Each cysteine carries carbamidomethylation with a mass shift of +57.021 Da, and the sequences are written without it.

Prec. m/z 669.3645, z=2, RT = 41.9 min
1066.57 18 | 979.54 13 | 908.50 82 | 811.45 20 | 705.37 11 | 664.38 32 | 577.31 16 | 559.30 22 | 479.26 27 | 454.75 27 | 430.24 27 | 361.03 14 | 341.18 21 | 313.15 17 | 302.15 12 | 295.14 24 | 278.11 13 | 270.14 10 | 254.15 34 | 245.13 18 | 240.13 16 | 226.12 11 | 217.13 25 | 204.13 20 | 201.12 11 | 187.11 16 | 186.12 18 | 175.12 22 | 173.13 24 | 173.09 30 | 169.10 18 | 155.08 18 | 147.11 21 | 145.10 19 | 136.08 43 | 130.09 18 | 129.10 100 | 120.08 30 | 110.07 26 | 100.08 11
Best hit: ATVSAPFGKFQGK (0.99)
Error: +0.4 ppm
Share of listed intensity explained: 76%
Backbone bonds with an ion: 9 of 12
Source protein: Plectin (PLEC, Q15149)
Protein positions: 3045-3057
Protein's organism: Homo sapiens
Measured neutral mass: 1336.714 Da
Order not shown by the fragments: A1-T2, G8-K9, F10-Q11
Matched peaks:
1066.57 18 (y10+) | 979.54 13 (y9+) | 908.50 82 (y8+) | 811.45 20 (y7+) | 705.37 11 (int PFGKFQ) | 664.38 32 (y6+) | 577.31 16 (int PFGKF) | 559.30 22 (?) | 479.26 27 (y4+) | 454.75 27 (y8++) | 430.24 27 (int PFGK) | 361.03 14 (?) | 341.18 21 (b4-H2O+) | 313.15 17 (?) | 302.15 12 (int PFG) | 295.14 24 (?) | 278.11 13 (?) | 270.14 10 (?) | 254.15 34 (b3-H2O+) | 245.13 18 (int PF) | 240.13 16 (?) | 226.12 11 (?) | 217.13 25 (int PF-CO) | 204.13 20 (y2+) | 201.12 11 (int TV) | 187.11 16 (y2-NH3+) | 186.12 18 (y2-H2O+) | 175.12 22 (?) | 173.13 24 (int TV-CO) | 173.09 30 (b2+) | 169.10 18 (int AP) | 155.08 18 (b2-H2O+) | 147.11 21 (y1+) | 145.10 19 (a2+) | 136.08 43 (?) | 130.09 18 (y1-NH3+) | 129.10 100 (y1-H2O+) | 120.08 30 (imm. F) | 110.07 26 (?) | 100.08 11 (?)

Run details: Sample: Homo sapiens. The peptides come from proteins digested with trypsin. The method of fragmentation was HCD.